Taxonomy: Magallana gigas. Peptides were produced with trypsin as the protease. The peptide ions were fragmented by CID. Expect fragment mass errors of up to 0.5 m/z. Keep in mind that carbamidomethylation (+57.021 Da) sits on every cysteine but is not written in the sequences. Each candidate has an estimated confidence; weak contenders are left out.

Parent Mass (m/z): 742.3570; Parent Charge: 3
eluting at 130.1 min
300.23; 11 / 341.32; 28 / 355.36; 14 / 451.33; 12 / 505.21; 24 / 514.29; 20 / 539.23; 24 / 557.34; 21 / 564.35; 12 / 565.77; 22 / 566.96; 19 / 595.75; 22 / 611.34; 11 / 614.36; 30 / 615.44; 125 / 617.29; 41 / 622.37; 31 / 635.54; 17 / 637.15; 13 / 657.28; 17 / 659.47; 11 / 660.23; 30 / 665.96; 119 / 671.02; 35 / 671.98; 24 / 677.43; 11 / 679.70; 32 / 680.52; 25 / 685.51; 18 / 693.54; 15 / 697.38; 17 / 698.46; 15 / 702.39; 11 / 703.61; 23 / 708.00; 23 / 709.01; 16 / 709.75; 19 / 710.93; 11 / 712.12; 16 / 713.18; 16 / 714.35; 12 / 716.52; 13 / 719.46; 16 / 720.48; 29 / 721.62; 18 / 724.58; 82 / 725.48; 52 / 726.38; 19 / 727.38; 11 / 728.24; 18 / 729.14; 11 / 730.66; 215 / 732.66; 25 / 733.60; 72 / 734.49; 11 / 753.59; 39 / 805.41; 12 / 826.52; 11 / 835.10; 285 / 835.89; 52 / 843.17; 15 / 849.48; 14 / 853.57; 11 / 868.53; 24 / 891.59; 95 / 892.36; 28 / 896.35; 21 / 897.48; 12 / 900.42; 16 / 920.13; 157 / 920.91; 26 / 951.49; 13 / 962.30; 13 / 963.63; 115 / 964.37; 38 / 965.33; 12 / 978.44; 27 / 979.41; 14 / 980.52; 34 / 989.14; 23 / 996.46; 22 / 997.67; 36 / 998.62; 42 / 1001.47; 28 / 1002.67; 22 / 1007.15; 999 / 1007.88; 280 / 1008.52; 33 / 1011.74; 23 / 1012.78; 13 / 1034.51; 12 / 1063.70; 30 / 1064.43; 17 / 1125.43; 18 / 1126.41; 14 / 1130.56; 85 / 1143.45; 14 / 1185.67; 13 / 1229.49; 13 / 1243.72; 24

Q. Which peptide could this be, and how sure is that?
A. VLSSGIYFEPHVFEDWDGK (confidence 99%)

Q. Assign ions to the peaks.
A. y4 505.21, b6 557.34, y10²⁺ 615.44, y11²⁺ 679.70, b7 720.48, b7 M+1 721.62, y12²⁺ 753.59, y13²⁺ 835.10, y14²⁺ 891.59, y7 896.35, y7 M+1 897.48, y15²⁺ 920.13, y16²⁺ 963.63, b9 996.46, y17²⁺ 1007.15, b17²⁺ 1011.74, y18²⁺ 1063.70

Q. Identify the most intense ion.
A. The ion y17²⁺ gives the peak at m/z 1007.15; it corresponds to the last 17 residues (SSGIYFEPHVFEDWDGK), charge 2+.

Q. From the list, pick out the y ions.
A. y4, y7, y10, y11, y12, y13, y14, y15, y16, y17 and y18.